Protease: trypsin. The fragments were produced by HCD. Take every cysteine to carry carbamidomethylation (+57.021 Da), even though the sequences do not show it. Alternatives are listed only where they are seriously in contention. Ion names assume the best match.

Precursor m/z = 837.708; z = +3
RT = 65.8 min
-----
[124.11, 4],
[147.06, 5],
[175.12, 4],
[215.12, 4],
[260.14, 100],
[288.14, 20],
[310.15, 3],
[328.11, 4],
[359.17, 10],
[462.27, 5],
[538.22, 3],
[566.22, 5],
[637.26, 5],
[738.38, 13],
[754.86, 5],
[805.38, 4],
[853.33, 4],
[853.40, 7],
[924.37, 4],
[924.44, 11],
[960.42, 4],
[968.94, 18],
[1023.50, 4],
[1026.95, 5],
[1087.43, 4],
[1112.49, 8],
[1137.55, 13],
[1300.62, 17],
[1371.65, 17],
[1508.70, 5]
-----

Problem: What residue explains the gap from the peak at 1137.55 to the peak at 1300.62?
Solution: Gap of 163.07 observed, consistent with residue mass 163.06 for tyrosine (Y).

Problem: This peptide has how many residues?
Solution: Peptide length = 22 residues.

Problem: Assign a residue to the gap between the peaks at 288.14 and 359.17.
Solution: Between the peaks lies a gap of 71.03, matching alanine (A), for which the residue mass is 71.04.

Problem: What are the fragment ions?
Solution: 175.12 -> y1, 462.27 -> y4, 738.38 -> y6, 853.40 -> y7, 924.44 -> y8, 1023.50 -> y9, 1137.55 -> y10, 1300.62 -> y11, 1371.65 -> y12, 1508.70 -> y13, 754.86 -> y13 2+, 805.38 -> y14 2+, 968.94 -> y17 2+, 1112.49 -> y20 2+, 288.14 -> b2, 359.17 -> b3, 960.42 -> y17-NH3 2+, 147.06 -> a1, 260.14 -> a2, 310.15 -> internal-THA, 328.11 -> internal-DPD, 566.22 -> internal-PDDTH, 637.26 -> internal-PDDTHA

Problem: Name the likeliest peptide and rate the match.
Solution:
1. [+43.0058]-MIATDPDDTHAYNVADFESLSR - 99%